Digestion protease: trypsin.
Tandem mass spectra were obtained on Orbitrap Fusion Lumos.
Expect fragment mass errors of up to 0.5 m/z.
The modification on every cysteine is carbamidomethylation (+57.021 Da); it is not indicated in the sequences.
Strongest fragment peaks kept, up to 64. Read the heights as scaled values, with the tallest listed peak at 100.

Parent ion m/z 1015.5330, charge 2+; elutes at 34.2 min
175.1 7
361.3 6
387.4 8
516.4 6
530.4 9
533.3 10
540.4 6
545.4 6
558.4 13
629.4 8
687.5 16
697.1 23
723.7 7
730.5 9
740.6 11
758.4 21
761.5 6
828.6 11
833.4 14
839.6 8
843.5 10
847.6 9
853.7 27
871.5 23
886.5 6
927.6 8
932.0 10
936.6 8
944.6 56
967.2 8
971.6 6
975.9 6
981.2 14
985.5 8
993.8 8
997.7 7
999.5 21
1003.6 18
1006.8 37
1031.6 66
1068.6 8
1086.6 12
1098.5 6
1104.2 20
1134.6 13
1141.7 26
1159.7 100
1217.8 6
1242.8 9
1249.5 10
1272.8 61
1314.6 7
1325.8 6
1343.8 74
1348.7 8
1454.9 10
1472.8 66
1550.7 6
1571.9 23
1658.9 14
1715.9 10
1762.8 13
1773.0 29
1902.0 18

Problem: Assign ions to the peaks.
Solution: y1 +R = 175.1, y3 +LV = 387.4, y4 +E = 516.4, y5 +L = 629.4, y7 +SM = 847.6, y8 +P = 944.6, y9 +S = 1031.6, y10 +Q = 1159.7, y11 +I = 1272.8, y12 +A = 1343.8, y13 +E = 1472.8, y14 +V = 1571.9, y15 +S = 1658.9, y16 +G = 1715.9, y17 +G = 1773.0, y18 +E = 1902.0, b6 = 558.4, b7 +E = 687.5, b8 +A = 758.4, b9 +I = 871.5, b10 +Q = 999.5, b11 +S = 1086.6, y8-17 = 927.6, y10-18 = 1141.7, y12-18 = 1325.8, y13-18 = 1454.9, b6-18 = 540.4, b11-18 = 1068.6, a6 = 530.4, a8 = 730.5, a9 = 843.5, a10 = 971.6, precursor-18(2+) = 1006.8

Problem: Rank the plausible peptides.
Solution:
  KEGGSVEAIQSPSMLELVR (0.99)

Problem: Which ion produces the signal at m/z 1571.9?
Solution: mz=1571.9; ion=y14; description=the last 14 residues (VEAIQSPSMLELVR), charge 1+